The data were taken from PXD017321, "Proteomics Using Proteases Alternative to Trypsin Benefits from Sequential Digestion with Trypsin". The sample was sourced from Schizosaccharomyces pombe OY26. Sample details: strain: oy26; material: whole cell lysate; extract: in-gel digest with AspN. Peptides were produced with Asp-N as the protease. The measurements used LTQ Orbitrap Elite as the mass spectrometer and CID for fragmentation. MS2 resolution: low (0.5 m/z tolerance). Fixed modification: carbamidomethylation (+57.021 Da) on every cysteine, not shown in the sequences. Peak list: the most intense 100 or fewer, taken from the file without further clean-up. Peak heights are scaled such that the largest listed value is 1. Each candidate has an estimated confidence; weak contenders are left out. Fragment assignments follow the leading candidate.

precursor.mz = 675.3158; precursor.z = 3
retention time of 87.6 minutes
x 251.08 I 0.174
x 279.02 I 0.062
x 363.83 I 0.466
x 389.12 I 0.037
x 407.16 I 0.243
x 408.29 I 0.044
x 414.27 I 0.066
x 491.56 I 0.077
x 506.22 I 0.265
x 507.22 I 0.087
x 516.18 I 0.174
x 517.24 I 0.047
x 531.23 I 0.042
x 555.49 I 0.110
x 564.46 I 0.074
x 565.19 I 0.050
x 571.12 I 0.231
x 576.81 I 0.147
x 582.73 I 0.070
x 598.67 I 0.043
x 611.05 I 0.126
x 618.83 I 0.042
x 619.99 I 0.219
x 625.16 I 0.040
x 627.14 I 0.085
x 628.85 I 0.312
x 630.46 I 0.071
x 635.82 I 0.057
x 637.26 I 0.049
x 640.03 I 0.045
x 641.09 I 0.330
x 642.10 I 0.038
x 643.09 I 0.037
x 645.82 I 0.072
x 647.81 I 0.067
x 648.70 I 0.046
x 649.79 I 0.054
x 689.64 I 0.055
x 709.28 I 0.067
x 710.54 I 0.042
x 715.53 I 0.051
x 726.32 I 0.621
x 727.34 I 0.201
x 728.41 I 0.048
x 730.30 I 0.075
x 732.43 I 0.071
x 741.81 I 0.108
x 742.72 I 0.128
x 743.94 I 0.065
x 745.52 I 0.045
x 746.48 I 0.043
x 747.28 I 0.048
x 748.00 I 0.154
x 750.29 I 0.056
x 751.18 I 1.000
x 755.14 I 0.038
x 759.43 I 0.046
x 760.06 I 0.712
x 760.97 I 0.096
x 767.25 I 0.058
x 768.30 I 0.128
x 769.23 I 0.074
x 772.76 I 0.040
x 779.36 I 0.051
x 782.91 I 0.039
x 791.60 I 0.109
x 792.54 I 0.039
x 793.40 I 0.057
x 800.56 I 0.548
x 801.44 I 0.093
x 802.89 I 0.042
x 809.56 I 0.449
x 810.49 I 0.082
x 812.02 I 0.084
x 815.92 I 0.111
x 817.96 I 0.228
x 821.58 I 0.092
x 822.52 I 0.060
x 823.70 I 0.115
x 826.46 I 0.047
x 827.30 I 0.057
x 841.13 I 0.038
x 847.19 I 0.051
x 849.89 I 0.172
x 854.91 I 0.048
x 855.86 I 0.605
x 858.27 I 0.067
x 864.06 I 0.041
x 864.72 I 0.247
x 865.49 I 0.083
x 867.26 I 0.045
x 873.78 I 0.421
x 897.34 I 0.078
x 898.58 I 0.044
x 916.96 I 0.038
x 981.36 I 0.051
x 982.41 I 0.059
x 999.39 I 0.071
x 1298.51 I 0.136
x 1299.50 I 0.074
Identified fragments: 516.18 [y4], 726.32 [y6], 363.83 [y6++], 827.30 [y7], 999.39 [y9], 628.85 [y11++], 760.06 [y13++], 809.56 [y14++], 873.78 [y15++], 279.02 [b2], 407.16 [b3], 506.22 [b4], 768.30 [b6], 897.34 [b7], 571.12 [b9++], 1298.51 [b11], 649.79 [b11++], 619.99 [y11-H2O++], 800.56 [y14-H2O++], 389.12 [b3-H2O], 750.29 [b6-H2O], 251.08 [a2], 408.29 [b3 isotope], 507.22 [b4 isotope], 517.24 [y4 isotope], 727.34 [y6 isotope], 769.23 [b6 isotope], 1299.50 [b11 isotope]
Plausible peptides:
1) DYQVYVEKN[+0.9840]GTPISSWH | 0.95
Chemical formula: C92H130N22O30; Backbone bonds with an ion: 10 of 16; Protein: Inorganic pyrophosphatase (ppa1, P19117); Position in protein: 16-32; Protein's organism: Schizosaccharomyces pombe; Precursor neutral mass: 2022.926 Da; Residues the ladder does not order: D1-Y2, Y5-V6, P12-I13, S14-H17